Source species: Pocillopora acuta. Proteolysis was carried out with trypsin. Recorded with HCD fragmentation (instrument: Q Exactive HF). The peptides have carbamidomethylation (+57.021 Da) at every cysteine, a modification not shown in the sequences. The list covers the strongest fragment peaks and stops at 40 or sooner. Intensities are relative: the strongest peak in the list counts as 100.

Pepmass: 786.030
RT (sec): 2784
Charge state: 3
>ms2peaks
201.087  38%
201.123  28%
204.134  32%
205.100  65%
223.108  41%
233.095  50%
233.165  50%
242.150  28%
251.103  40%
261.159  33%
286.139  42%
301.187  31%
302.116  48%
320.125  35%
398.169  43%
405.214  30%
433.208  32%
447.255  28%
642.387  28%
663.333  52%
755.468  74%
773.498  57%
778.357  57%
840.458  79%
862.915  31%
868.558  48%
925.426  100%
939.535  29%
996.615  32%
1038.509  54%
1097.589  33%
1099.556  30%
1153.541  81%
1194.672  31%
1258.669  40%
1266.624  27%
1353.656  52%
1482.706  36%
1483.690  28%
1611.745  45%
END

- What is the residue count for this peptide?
  20 residues in total.

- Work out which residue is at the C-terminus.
  K (lysine).

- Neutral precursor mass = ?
  2355.068 Da, found by subtracting 1.00728 from the m/z and multiplying the difference by 3.

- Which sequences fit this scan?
  M[Oxidation]TSYFVEESLDIFDTDKDGK
Confidence: 90%

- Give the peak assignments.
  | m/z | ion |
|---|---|
| 204.134 | y2 |
| 398.169 | internal-SYF |
| 447.255 | y4 |
| 663.333 | y6 |
| 778.357 | y7 |
| 925.426 | y8 |
| 1038.509 | y9 |
| 1153.541 | y10 |
| 1266.624 | y11 |
| 1353.656 | y12 |
| 1482.706 | y13 |
| 1611.745 | y14 |

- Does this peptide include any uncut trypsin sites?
  The chain stayed uncut after K17, which makes 1.

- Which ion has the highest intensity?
  m/z 925.426 = y8; the last 8 residues (FDTDKDGK), charge 1+.

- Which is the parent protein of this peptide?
  EF-hand domain-containing protein (pdam_00000854, A0A3M6TVG3, Pocillopora damicornis), residues 225 to 244.